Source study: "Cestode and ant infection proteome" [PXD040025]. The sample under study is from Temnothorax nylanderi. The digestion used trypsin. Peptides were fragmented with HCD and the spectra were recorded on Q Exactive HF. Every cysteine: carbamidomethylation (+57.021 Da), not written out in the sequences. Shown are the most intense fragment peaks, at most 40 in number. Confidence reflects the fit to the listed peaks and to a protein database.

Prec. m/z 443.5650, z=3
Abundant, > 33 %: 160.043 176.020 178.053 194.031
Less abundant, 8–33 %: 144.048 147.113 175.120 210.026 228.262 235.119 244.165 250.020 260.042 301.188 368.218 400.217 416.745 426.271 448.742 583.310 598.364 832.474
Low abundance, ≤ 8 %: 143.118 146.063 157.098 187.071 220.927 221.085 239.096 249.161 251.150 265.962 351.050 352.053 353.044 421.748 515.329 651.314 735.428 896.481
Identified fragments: 175.120 [y1]; 515.329 [y5]; 400.217 [y7^2]; 896.481 [y8]; 448.742 [y8^2]; 157.098 [b2]; 735.428 [y7-CH4SO]; 368.218 [y7-CH4SO^2]; 416.745 [y8-CH4SO^2]
Peptide matches:
* VGEFPHM[+15.9949]VALGR (strong)
PTMs: oxidation on M7 | Molecular formula: C59H93N17O16S | Theoretical neutral mass: 1327.6707 Da | Bonds covered: 5 of 11 | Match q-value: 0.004 | Observed mass: 1327.673 Da